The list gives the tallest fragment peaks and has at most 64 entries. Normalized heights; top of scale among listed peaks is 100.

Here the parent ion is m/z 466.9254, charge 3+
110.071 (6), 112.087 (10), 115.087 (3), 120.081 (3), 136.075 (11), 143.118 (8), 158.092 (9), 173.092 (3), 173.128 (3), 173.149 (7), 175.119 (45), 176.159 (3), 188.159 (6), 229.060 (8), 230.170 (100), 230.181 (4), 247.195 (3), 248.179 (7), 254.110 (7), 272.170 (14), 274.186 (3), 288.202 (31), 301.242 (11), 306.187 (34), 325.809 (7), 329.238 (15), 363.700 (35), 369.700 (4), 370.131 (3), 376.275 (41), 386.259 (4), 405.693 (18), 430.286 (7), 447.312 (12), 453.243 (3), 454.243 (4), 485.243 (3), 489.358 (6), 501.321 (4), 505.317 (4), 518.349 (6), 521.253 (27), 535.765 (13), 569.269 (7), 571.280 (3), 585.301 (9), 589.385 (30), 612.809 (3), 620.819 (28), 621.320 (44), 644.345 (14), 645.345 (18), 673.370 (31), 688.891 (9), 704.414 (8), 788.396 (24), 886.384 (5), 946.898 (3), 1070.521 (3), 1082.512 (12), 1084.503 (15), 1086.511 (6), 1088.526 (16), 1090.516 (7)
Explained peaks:
* 376.275 = y1 +K[TMT6plex]
* 447.312 = y2 +A
* 518.349 = y3 +A
* 589.385 = y4 +A
* 363.700 = y5^2 +D[Cation:Na]
* 485.243 = y8^2 +AGD
* 1070.521 = y9 +T
* 535.765 = y9^2
* 329.238 = b1 +[TMT6plex]-V
* 430.286 = b2 +T
* 501.321 = b3 +A
* 673.370 = b5 +GD
* 301.242 = a1
* 230.170 = tag ion
Ranking:
1. [TMT6plex]-VTAGDDAAAK[TMT6plex] and a sodium ion in place of a proton (+21.982 Da), position not fixed by the fragments, probability 0.90
Precursor neutral mass: 1397.754 Da

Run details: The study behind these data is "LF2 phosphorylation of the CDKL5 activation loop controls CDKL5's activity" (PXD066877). Source organism: Chlamydomonas reinhardtii. Recorded for this sample: method: TMT 6-plex, Q Exactive Plus. enzyme=trypsin. Which fragmentation method? HCD.